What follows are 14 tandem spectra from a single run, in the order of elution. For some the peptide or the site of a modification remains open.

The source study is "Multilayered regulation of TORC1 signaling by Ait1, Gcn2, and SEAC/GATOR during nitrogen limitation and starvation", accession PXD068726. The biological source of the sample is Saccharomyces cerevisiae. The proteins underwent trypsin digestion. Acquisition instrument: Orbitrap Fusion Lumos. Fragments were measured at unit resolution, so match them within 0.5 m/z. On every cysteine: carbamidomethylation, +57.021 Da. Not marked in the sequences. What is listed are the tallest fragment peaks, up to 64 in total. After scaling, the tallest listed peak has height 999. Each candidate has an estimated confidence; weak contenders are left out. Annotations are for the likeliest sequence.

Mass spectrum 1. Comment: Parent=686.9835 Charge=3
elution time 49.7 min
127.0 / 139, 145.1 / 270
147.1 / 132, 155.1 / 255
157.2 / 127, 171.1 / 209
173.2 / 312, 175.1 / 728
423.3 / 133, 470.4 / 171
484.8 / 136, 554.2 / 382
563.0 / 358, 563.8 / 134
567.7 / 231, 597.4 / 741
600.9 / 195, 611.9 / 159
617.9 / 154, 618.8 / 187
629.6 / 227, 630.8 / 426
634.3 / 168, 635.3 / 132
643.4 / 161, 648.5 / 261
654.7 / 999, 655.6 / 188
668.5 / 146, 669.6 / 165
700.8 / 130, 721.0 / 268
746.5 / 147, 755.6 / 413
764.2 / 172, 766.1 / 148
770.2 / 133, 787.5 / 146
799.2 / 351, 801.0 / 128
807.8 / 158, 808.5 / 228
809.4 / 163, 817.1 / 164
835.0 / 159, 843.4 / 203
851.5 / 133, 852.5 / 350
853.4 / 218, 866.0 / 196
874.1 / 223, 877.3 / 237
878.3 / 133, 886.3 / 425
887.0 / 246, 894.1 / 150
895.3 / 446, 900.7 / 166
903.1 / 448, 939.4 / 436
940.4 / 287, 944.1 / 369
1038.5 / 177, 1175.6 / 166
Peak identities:
  175.1 y1
  145.1 y2^2+
  852.5 y7
  939.4 y8
  470.4 y8^2+
  1038.5 y9
  1175.6 y10
  157.2 b2
  886.3 b17^2+
  853.4 y7 isotope
  940.4 y8 isotope
Peptide: VGPTSGQ[Deamidated]QQHVSGNNDYNR [30%]; else VGPTSGQQ[Deamidated]QHVSGNNDYNR [30%]; else VGPTSGQQQ[Deamidated]HVSGNNDYNR [30%]
Organism: Saccharomyces cerevisiae | Precursor neutral mass: 2057.929 Da

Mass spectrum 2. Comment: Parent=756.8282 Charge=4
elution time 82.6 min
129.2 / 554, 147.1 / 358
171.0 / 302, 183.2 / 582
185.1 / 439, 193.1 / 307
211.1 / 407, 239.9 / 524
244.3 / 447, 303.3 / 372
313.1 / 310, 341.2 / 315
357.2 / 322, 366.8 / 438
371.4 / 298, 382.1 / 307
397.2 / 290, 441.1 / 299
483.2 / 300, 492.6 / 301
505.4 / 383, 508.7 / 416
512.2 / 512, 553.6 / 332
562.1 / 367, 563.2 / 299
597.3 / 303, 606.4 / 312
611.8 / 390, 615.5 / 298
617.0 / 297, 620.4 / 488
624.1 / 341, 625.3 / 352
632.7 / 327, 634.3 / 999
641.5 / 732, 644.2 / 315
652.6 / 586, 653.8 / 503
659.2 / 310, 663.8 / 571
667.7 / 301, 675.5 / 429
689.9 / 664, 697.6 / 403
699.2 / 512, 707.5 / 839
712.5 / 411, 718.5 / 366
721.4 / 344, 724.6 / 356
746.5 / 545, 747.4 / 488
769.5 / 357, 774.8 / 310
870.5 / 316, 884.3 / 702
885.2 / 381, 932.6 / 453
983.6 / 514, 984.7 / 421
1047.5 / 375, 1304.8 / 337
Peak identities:
  147.1 y1
  303.3 y2
  746.5 y6
  932.6 y8
  1047.5 y9
  617.0 y11^2+
  397.2 b3
  512.2 b4
  769.5 b6
  884.3 b7
  634.3 b10^2+
  129.2 y1-H2O
  885.2 b7 isotope
Peptide: HMQDEQDSS[Phospho]ENEPIANADSVTNIDRK isolated at M+1 [50%]; else HMQDEQDS[Phospho]SENEPIANADSVTNIDRK isolated at M+1 [35%]; else HMQDEQDSS[Phospho]ENEPIAN[Deamidated]ADSVTNIDRK [5%]; else HMQDEQDSS[Phospho]EN[Deamidated]EPIANADSVTNIDRK [5%]
Organism: Saccharomyces cerevisiae | Precursor neutral mass: 3023.284 Da (M+1 peak)

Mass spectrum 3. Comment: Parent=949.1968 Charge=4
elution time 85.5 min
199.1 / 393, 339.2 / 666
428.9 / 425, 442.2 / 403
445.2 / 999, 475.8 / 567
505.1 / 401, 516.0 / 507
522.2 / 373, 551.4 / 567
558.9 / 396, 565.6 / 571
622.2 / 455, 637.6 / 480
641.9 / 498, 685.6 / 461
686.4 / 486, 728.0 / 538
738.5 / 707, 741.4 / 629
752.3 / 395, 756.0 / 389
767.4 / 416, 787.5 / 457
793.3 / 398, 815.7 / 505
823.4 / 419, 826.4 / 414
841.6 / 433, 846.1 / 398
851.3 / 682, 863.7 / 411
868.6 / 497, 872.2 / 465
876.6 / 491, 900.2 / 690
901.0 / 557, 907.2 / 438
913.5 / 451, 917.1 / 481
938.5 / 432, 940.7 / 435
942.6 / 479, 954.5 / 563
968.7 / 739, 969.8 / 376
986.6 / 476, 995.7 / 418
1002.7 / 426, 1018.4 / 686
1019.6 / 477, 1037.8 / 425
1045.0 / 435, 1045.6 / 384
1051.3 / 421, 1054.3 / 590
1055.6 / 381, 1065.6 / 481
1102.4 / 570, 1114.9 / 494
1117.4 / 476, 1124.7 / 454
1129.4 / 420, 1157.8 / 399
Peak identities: none
Peptide: unassigned
Precursor neutral mass: 3792.758 Da

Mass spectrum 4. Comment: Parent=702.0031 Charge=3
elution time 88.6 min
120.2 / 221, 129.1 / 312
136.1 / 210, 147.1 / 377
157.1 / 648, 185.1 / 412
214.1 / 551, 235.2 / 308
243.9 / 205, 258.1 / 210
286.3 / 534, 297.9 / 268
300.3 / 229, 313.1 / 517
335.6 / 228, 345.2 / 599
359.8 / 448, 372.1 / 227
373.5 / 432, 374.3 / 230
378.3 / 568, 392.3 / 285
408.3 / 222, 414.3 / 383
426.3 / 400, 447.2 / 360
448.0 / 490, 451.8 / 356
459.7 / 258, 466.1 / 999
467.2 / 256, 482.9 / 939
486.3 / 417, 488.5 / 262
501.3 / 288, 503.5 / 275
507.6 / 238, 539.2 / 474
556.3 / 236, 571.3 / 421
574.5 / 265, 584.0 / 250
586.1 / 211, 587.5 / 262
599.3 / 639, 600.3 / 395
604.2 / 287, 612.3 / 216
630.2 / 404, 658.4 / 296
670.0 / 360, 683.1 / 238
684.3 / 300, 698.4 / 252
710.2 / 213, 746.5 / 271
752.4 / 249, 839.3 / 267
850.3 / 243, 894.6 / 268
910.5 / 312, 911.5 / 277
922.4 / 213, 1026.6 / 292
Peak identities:
  147.1 y1
  345.2 y3
  599.3 y5
  300.3 y5^2+
  587.5 y10^2+
  185.1 b2
  556.3 b5
  335.6 b6^2+
  392.3 b7^2+
  539.2 b9^2+
  129.1 y1-H2O
  414.3 y4-H3PO4
  501.3 y5-H3PO4
  710.2 y6-H2O
  157.1 a2
  120.2 imm(F)
Peptide: LAPHHNIFM[Oxidation]ANLESS[Phospho]PTK isolated at M+1 [85%]; else LAPHHNIFM[Oxidation]ANLES[Phospho]SPTK isolated at M+1 [5%]
Mods: oxidation on M9 and phosphorylation on S15 | Molecular formula: C89H140N25O30PS | Organism: Saccharomyces cerevisiae | Precursor neutral mass: 2102.987 Da (M+1 peak)

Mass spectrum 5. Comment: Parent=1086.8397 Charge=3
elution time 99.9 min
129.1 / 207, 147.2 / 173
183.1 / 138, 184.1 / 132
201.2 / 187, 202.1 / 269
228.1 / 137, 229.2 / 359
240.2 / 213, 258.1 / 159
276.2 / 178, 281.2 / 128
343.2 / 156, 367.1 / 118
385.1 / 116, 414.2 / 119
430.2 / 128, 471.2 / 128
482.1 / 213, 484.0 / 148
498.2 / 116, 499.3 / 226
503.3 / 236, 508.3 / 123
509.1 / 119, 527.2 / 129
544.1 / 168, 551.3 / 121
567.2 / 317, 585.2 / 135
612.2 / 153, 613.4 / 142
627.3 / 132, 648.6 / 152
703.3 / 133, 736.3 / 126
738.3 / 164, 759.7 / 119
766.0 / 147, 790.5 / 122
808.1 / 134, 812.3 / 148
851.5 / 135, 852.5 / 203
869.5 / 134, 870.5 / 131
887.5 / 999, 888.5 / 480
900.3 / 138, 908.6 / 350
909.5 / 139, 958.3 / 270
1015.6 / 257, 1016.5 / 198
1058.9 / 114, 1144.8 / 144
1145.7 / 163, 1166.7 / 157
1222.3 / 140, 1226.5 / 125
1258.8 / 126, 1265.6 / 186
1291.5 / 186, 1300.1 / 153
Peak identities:
  147.2 y1
  276.2 y2
  503.3 y4
  703.3 y6
  790.5 y7
  887.5 y8
  1015.6 y9
  1144.8 y10
  808.1 y14^2+
  851.5 y15^2+
  908.6 y16^2+
  958.3 y17^2+
  229.2 b2
  343.2 b3
  430.2 b4
  129.1 y1-H2O
  258.1 y2-H2O
  869.5 y8-H2O
  527.2 b5-NH3
  201.2 a2
  888.5 y8 isotope
  1016.5 y9 isotope
Peptide: LDNSNSS[Phospho]ESETVVNSENNLEKPSSLNIEK isolated at M+1 [25%]; else LDNSNSSES[Phospho]ETVVNSENNLEKPSSLNIEK isolated at M+1 [25%]; else LDNSNS[Phospho]SESETVVNSENNLEKPSSLNIEK isolated at M+1 [25%]; else LDNSNSSESET[Phospho]VVNSENNLEKPSSLNIEK isolated at M+1 [15%]
Organism: Saccharomyces cerevisiae | Precursor neutral mass: 3257.497 Da (M+1 peak)

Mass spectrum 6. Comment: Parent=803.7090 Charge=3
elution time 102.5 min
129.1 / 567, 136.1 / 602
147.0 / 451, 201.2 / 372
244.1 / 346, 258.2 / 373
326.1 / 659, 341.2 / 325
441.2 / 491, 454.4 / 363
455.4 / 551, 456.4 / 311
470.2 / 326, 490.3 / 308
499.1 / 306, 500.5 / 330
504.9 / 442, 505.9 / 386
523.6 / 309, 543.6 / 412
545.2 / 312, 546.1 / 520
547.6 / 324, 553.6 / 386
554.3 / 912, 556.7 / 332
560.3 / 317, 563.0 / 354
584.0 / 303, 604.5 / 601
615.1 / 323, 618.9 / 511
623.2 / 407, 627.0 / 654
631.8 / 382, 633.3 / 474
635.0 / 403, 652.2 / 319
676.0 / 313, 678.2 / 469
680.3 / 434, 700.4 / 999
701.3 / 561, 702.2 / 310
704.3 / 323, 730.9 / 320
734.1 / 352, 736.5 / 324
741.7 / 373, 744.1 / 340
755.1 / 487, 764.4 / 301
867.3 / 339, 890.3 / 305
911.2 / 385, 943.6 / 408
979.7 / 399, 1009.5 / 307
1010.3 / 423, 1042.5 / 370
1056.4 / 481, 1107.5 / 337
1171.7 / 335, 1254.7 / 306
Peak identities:
  147.0 y1
  490.3 y4
  700.4 y6
  943.6 y8
  1056.4 y9
  1171.7 y10
  258.2 b2
  563.0 b9^2+
  701.3 y6 isotope
Peptide: QET[Phospho]REPSSEIDLNEPLDVEK isolated at M+1 [40%]; else QETREPS[Phospho]SEIDLNEPLDVEK isolated at M+1 [30%]; else QETREPSS[Phospho]EIDLNEPLDVEK isolated at M+1 [15%]
Organism: Saccharomyces cerevisiae | Precursor neutral mass: 2408.105 Da (M+1 peak)

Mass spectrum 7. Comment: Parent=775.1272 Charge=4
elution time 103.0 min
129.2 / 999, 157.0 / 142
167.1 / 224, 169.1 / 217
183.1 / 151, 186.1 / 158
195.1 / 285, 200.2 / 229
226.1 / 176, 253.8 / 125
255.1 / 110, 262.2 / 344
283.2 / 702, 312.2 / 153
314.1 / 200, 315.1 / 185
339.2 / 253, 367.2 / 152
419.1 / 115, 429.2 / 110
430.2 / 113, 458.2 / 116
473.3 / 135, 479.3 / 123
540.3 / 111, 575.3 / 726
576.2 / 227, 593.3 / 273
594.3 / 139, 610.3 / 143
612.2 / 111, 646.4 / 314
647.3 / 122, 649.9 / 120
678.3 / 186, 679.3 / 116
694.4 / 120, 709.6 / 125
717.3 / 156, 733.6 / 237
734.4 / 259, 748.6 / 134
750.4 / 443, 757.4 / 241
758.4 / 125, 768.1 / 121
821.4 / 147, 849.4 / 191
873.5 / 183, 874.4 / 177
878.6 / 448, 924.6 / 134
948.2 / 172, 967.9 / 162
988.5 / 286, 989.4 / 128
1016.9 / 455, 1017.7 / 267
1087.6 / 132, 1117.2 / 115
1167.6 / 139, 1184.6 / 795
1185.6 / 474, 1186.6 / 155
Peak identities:
  262.2 y2
  575.3 y5
  646.4 y6
  873.5 y8
  988.5 y9
  1087.6 y10
  1184.6 y11
  924.6 y17^2+
  967.9 y18^2+
  1016.9 y19^2+
  878.6 y25^3+
  255.1 b2
  129.2 y1-H2O
  1167.6 y11-NH3
  157.0 b2-H3PO4
  367.2 b4-H3PO4
  649.9 b13-H3PO4^2+
  849.4 y24^3+ or b8-NH3
  948.2 b18-H2O^2+ or y27^3+
  750.4 precursor-H3PO4^4+
  576.2 y5 isotope
  647.3 y6 isotope
  989.4 y9 isotope
  1185.6 y11 isotope
Peptide: SS[Phospho]PISNEAAKPSFSFPGKPVDVQAPTDDK isolated at M+1 [75%]; else S[Phospho]SPISNEAAKPSFSFPGKPVDVQAPTDDK isolated at M+1 [20%]
Organism: Saccharomyces cerevisiae | Precursor neutral mass: 3096.480 Da (M+1 peak)

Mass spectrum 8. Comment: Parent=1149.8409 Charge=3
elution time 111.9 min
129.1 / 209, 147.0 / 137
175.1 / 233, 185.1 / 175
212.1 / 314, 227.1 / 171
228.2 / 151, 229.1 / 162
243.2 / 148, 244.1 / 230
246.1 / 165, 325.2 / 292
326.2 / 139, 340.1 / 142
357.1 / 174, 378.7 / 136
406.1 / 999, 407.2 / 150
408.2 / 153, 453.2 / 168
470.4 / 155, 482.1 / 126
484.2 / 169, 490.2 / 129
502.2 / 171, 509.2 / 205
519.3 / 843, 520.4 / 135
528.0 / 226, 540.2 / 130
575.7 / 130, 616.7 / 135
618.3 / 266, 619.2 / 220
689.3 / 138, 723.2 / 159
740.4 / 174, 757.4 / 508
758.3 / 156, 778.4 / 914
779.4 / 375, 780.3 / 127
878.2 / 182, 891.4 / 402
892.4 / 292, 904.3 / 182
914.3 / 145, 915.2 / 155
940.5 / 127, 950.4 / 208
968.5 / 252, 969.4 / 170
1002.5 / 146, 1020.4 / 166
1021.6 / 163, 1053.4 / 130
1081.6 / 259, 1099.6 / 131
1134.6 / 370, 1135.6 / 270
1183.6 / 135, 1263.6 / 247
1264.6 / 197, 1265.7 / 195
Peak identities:
  175.1 y1
  246.1 y2
  406.1 y3
  519.3 y4
  618.3 y5
  778.4 y6
  891.4 y7
  1020.4 y8
  1134.6 y9
  1263.6 y10
  1183.6 y20^2+
  243.2 b2
  357.1 b3
  470.4 b4
  757.4 b7
  968.5 b9
  1081.6 b10
  1002.5 y8-H2O
  540.2 b5-NH3
  940.5 a9
  407.2 y3 isotope
  520.4 y4 isotope
  758.3 b7 isotope
  779.4 y6 isotope
  892.4 y7 isotope
  969.4 b9 isotope
  1135.6 y9 isotope
  1264.6 y10 isotope
Peptide: KNNLSAEPNLTTS[Phospho]SADDTDEENELCVICAR isolated at M+1 [25%]; else KNNLSAEPNLTTSS[Phospho]ADDTDEENELCVICAR isolated at M+1 [25%]; else KNNLSAEPNLTTSSADDT[Phospho]DEENELCVICAR isolated at M+1 [20%]; else KNNLSAEPNLT[Phospho]TSSADDTDEENELCVICAR isolated at M+1 [15%]
Organism: Saccharomyces cerevisiae | Precursor neutral mass: 3446.501 Da (M+1 peak)

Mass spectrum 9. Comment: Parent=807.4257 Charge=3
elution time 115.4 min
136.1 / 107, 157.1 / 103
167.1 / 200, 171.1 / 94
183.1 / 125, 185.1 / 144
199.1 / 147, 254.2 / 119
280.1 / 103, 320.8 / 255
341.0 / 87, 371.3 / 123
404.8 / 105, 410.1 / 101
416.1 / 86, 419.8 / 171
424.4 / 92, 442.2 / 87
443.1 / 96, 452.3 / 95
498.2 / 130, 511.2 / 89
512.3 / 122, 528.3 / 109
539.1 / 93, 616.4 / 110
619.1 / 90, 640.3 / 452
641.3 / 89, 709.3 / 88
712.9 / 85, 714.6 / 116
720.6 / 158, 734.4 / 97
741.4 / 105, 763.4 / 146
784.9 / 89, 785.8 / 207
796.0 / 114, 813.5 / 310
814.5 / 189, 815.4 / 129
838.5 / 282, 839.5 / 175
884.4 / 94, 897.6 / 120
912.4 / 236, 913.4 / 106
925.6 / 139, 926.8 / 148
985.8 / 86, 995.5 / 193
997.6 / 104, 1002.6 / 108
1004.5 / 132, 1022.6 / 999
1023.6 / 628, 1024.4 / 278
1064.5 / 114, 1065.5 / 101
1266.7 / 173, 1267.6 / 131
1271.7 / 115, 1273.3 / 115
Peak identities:
  640.3 y6
  320.8 y6^2+
  741.4 y7
  371.3 y7^2+
  838.5 y8
  419.8 y8^2+
  925.6 y9
  1022.6 y10
  813.5 b6
  912.4 b7
  157.1 y1-H2O
  1004.5 y10-H2O
  616.4 b5-H3PO4
  995.5 b8-H2O
  1002.6 b9-H3PO4
  136.1 imm(Y)
  641.3 y6 isotope
  839.5 y8 isotope
  913.4 b7 isotope
  1023.6 y10 isotope
Peptide: RYS[Phospho]LNVVTSPSIPSPTPSAPIR isolated at M+1 [85%]
Mods: phosphorylation on S3 | Molecular formula: C104H172N29O35P | Organism: Saccharomyces cerevisiae | Precursor neutral mass: 2419.255 Da (M+1 peak)

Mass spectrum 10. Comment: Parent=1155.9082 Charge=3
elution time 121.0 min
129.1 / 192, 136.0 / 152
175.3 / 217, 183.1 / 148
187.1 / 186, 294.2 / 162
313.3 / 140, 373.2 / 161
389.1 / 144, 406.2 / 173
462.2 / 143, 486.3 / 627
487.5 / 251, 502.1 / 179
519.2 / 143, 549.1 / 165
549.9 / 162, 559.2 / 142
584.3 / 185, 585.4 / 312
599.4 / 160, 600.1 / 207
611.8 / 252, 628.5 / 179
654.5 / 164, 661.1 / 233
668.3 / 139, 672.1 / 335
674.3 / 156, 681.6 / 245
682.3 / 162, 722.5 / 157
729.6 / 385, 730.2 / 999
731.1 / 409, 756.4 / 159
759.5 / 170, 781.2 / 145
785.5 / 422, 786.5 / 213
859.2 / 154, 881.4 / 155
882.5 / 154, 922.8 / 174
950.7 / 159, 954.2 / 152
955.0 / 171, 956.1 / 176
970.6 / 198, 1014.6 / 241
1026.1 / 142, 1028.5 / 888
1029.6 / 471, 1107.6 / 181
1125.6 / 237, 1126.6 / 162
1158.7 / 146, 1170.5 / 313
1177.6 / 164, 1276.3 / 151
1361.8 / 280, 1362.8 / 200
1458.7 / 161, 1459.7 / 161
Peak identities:
  175.3 y1
  389.1 y3
  486.3 y4
  585.4 y5
  785.5 y7
  1014.6 y9
  1177.6 y10
  1361.8 y12
  681.6 y12^2+
  1458.7 y13
  730.2 y13^2+
  1170.5 y21^2+
  559.2 b5
  759.5 b7
  661.1 b12^2+
  654.5 b6-H2O
  1028.5 b10-H3PO4
  1125.6 b11-H3PO4
  611.8 b12-H3PO4^2+
  781.2 b15-H3PO4^2+
  955.0 b18-H3PO4^2+
  136.0 imm(Y)
  487.5 y4 isotope
  786.5 y7 isotope
  1029.6 b10-H3PO4 isotope
  1126.6 b11-H3PO4 isotope
  1362.8 y12 isotope
  1459.7 y13 isotope
Peptide: ERTATISAES[Phospho]PPPLQYNAPPSYNDTVVPLTR isolated at M+1 [80%]; else ERTATIS[Phospho]AESPPPLQYNAPPSYNDTVVPLTR isolated at M+1 [15%]
Organism: Saccharomyces cerevisiae | Precursor neutral mass: 3464.703 Da (M+1 peak)

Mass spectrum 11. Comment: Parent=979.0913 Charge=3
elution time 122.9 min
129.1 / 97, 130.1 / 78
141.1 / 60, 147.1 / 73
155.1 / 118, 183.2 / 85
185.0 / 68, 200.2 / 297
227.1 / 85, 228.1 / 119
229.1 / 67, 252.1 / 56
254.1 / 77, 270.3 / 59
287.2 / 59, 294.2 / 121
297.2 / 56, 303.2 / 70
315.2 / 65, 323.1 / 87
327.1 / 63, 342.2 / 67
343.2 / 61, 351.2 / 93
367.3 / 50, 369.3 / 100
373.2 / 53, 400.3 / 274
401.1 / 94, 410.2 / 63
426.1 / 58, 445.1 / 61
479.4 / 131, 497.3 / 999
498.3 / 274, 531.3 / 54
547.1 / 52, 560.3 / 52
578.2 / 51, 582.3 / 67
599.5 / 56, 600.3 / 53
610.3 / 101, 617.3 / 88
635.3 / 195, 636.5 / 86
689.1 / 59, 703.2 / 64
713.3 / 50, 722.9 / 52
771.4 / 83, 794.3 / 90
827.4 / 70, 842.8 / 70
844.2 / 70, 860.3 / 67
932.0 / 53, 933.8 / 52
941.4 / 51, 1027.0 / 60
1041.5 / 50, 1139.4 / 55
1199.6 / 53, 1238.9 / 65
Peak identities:
  147.1 y1
  303.2 y3
  400.3 y4
  497.3 y5
  610.3 y6
  228.1 b2
  315.2 b3
  844.2 b8
  941.4 b9
  129.1 y1-H2O
  479.4 y5-H2O
  1199.6 y12-H3PO4
  297.2 b3-H2O
  827.4 b8-NH3
  200.2 a2
  287.2 a3
  498.3 y5 isotope
Peptide: NISENGNDPYSDDTDSASS[Phospho]FQLPPGVK isolated at M+1 [45%]; else NISENGNDPYSDDTDSAS[Phospho]SFQLPPGVK isolated at M+1 [35%]
Organism: Saccharomyces cerevisiae | Precursor neutral mass: 2934.252 Da (M+1 peak)

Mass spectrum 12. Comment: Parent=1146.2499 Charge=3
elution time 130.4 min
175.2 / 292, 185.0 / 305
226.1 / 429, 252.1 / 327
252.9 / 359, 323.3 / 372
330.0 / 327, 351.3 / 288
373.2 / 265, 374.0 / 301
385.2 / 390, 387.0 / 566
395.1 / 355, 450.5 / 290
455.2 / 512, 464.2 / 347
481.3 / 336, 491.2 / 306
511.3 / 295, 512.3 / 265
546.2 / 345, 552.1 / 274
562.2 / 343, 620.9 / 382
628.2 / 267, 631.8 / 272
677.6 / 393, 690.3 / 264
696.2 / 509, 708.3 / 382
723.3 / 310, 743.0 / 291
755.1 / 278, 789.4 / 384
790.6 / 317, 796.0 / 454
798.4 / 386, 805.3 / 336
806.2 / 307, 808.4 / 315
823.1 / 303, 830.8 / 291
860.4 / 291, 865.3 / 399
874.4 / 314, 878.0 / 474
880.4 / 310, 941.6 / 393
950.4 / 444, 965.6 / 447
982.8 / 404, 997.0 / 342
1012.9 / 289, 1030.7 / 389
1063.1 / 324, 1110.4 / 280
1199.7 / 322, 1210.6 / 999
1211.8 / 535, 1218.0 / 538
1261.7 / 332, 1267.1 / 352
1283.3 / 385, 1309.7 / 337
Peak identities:
  175.2 y1
  385.2 y3
  552.1 y4
  1110.4 y10
  690.3 y13^2+
  1218.0 y23^2+
  1267.1 y24^2+
  226.1 b2
  481.3 b5
  941.6 y9-H3PO4
  1210.6 y12-H3PO4
  351.3 b4-NH3
Peptide: QPAAIVNLPPPQAAENCPSTAPTAVSSTLS[Phospho]PIR isolated at M+1 [70%]; else QPAAIVNLPPPQAAENCPSTAPTAVSS[Phospho]TLSPIR isolated at M+1 [5%]
Precursor neutral mass: 3435.728 Da (M+1 peak)

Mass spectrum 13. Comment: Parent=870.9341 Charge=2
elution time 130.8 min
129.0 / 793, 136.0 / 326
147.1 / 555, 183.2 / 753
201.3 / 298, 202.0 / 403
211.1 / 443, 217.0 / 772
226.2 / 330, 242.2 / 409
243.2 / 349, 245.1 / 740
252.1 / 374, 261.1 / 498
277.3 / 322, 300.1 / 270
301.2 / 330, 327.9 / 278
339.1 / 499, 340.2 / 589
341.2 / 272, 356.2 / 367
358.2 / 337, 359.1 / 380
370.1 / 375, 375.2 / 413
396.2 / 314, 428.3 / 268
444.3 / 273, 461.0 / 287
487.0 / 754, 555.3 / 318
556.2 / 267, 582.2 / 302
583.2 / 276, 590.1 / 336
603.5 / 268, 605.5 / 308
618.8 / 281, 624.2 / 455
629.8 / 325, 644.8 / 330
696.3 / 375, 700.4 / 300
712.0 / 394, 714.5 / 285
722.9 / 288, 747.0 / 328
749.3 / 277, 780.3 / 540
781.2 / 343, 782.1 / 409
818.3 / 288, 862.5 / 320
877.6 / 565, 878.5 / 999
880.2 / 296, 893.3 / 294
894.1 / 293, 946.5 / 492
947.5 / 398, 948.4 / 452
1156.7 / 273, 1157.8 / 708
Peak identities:
  147.1 y1
  261.1 y2
  780.3 y7
  1157.8 y10
  245.1 b2
  358.2 b3
  696.3 b6
  129.0 y1-H2O
  946.5 y9-H3PO4
  1156.7 y11-H3PO4
  618.8 y11-H2O^2+
  340.2 b3-H2O
  217.0 a2
  781.2 y7 isotope
Peptide: FPLQPLPS[Phospho]PSSTFNK isolated at M+1 [75%]; else FPLQPLPSPSST[Phospho]FNK isolated at M+1 [5%]; else FPLQPLPSPSS[Phospho]TFNK isolated at M+1 [5%]
Organism: Saccharomyces cerevisiae | Precursor neutral mass: 1739.854 Da (M+1 peak)

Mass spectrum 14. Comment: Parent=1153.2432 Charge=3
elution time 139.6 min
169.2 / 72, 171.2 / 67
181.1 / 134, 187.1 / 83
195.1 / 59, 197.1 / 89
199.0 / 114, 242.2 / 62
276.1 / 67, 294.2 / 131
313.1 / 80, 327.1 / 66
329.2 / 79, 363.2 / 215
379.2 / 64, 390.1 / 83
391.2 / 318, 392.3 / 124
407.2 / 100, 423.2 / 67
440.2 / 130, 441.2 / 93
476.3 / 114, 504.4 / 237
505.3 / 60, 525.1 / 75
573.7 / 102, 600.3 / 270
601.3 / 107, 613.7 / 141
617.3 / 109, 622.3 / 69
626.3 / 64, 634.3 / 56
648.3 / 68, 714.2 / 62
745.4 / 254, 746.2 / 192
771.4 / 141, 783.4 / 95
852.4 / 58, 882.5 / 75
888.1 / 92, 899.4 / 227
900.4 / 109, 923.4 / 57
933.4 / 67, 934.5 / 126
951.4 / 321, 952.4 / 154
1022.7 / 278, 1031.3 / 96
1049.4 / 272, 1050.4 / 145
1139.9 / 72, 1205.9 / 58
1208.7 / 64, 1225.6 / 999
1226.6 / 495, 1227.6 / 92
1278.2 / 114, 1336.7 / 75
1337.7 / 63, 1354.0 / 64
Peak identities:
  276.1 y2
  390.1 y3
  600.3 y5
  714.2 y6
  771.4 y7
  899.4 y8
  1225.6 y11
  1049.4 b11
  882.5 y8-NH3
  242.2 b3-H3PO4
  313.1 b4-H3PO4
  783.4 b9-H3PO4
  951.4 b11-H3PO4
  1031.3 b11-H2O
  573.7 b12^2+ or b13-H3PO4^2+
  601.3 y5 isotope
  900.4 y8 isotope
  952.4 b11-H3PO4 isotope
  1050.4 b11 isotope
  1226.6 y11 isotope
Peptide: S[Phospho]N[Deamidated]GAPTNASPAPPPVILQPTLQPNDQGNPLNTR [90%]
Mods: phosphorylation on S1 and deamidation on N2 | Molecular formula: C145H234N43O53P | Organism: Saccharomyces cerevisiae | Precursor neutral mass: 3456.708 Da